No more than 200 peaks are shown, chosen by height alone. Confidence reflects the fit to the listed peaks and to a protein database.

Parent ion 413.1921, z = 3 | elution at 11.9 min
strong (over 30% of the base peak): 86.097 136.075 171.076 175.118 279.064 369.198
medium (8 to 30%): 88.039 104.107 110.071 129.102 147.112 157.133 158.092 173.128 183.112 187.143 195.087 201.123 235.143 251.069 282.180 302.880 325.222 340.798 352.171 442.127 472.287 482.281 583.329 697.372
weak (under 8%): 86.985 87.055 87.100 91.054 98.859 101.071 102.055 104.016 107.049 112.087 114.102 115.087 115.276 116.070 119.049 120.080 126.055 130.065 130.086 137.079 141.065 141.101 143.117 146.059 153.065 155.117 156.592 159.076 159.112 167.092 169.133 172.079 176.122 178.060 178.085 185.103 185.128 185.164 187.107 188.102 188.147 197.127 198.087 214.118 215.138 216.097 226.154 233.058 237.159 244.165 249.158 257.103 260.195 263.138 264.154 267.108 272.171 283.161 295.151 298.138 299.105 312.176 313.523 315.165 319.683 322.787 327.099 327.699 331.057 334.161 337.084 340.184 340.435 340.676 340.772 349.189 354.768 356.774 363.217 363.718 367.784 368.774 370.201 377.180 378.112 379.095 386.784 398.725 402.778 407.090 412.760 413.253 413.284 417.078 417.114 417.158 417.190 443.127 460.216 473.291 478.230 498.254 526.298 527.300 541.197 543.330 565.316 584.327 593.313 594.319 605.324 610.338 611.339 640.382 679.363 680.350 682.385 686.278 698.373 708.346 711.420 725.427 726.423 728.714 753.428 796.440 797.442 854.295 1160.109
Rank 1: DM[Dioxidation]YVNTIGHR (confidence 85%) / anything else (confidence 15%)
Modified residues: dioxidation on M2
Formula: C51H80N16O18S
Theoretical neutral mass: 1236.5557 Da
Precursor mass error: -1.0 ppm
Cleavages seen: 8 of 9
Protein match: Enoyl-CoA delta isomerase 1, mitochondrial (Eci1, P42125)
Residues the ladder does not order: D1-M2
Explained peaks: y1 175.12 | y2 312.18 | y2^2+ 156.59 | y3 369.20 | y3^2+ 185.10 | y4 482.28 | y5 583.33 | y6 697.37 | y6^2+ 349.19 | y7 796.44 | y7^2+ 398.73 | b2 279.06 | b3 442.13 | b4 541.20 | y1-NH3 158.09 | y2-NH3 295.15 | y3-NH3 352.17 | y5-H2O 565.32 | y5-H2O^2+ 283.16 | y6-H2O 679.36 | y6-NH3 680.35 | y6-H2O^2+ 340.18 | y6-NH3^2+ 340.68 | a1 88.04 | a2 251.07 | int. GH-CO 167.09 | int. TI-CO 187.14 | int. NT-CO 188.10 | int. GH 195.09 | int. TI-H2O 197.13 | int. NT-H2O 198.09 | int. VN 214.12 | int. TI 215.14 | int. NT 216.10 | int. YV-CO 235.14 | int. YV 263.14 | int. M[Dioxidation]Y-CO 299.11 | int. VNT 315.17 | int. M[Dioxidation]Y 327.10 | int. YVN 377.18 | int. YVNT 478.23 | immonium L/I 86.10 | immonium N 87.06 | immonium H 110.07 | immonium R-NH3 112.09 | immonium Y 136.08 | immonium L/I 13C 87.10 | immonium Y 13C 137.08 | y1 13C 176.12 | int. TI-CO 13C 188.15 | y3 13C 370.20 | b3 13C 443.13 | y5 13C 584.33 | y6 13C 698.37 | y7 13C 797.44

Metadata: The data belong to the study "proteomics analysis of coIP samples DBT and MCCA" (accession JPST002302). Species of origin: Mus musculus. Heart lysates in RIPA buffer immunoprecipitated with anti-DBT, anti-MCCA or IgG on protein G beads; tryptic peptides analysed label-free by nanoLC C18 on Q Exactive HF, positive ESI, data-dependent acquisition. The sample: genotype: wild type; treatment: anti-MCCA antibody pull-down. The protease used was trypsin. Fragmentation = HCD.